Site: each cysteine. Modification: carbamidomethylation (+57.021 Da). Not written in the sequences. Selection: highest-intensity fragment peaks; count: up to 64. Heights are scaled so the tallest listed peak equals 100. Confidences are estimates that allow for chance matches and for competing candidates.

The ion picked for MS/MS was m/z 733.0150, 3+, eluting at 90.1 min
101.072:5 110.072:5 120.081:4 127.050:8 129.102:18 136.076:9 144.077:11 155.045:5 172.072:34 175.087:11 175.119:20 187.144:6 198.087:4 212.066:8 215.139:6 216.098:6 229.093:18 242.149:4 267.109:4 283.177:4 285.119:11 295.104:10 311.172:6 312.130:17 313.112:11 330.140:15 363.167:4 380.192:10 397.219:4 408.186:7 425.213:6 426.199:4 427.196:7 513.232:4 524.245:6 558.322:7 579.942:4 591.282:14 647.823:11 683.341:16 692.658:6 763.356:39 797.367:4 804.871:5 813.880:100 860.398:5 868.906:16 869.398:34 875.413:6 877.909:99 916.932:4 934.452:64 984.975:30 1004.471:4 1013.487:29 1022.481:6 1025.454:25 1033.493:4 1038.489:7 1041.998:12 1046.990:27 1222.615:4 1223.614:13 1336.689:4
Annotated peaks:
* 175.119 = y1+ +R
* 524.245 = y4+ +YGE
* 797.367 = y6+ +CI
* 1025.454 = y8+ +PM
* 513.232 = y8++
* 591.282 = y9++ +R
* 647.823 = y10++ +L
* 683.341 = y11++ +A
* 763.356 = y12++ +C
* 813.880 = y13++ +T
* 877.909 = y14++ +Q
* 934.452 = y15++ +L
* 984.975 = y16++ +T
* 1013.487 = y17++ +G
* 1041.998 = y18++ +G
* 172.072 = b2+ +NG
* 229.093 = b3+ +G
* 330.140 = b4+ +T
* 804.871 = y13-H2O++
* 868.906 = y14-H2O++
* 869.398 = y14-NH3++
* 1033.493 = y18-NH3++
* 155.045 = b2-NH3+
* 212.066 = b3-NH3+
* 312.130 = b4-H2O+
* 313.112 = b4-NH3+
* 425.213 = b5-H2O+
* 426.199 = b5-NH3+
* 144.077 = a2+
* 187.144 = int. TL-CO
* 198.087 = int. GGT-H2O
* 215.139 = int. TL
* 216.098 = int. GGT
* 242.149 = int. LQ
* 101.072 = immonium Q
* 136.076 = immonium Y
Candidates, best first:
1. NGGTLQTCALRPMCIYGER	99%
Calculated mass: 2196.0238 Da
Precursor mass error: -0.3 ppm
Intensity explained: 77%
Backbone bonds with an ion: 14 of 18
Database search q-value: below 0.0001
Order not fixed by the main ion series: P12-M13, C14-I15, Y16-E18

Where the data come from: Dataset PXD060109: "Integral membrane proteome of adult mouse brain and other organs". Sample organism: Mus musculus. Experimental condition: genotype: wild type; material: kidney; extract: integral membrane fraction (carbonate-extracted); time: adult. Proteins were digested with trypsin.